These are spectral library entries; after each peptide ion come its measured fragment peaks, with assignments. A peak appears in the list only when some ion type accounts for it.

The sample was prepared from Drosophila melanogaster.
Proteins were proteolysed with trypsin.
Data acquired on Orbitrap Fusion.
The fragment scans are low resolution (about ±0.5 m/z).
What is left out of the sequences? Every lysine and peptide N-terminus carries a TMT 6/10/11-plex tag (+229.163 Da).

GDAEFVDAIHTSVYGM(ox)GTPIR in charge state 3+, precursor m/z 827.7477
385.4	16	y_3
642.9	15	b_10²⁺
693.6	100	b_11²⁺
728.0	33	b_12-H2O²⁺
747.5	37	y_7
748.5	14	y_7 M+1
777.6	33	b_13-H2O²⁺
910.6	42	y_8
963.6	52	b_7
964.6	25	b_7 M+1
1009.7	28	y_9
1010.5	15	y_9 M+1
1034.5	62	b_8
1035.5	42	b_8 M+1
1096.6	80	y_10
1147.7	69	b_9
1148.8	39	b_9 M+1
1154.2	24	b_20²⁺
1197.7	62	y_11
1198.6	23	y_11 M+1
1334.8	20	y_12
Estimated confidence: confident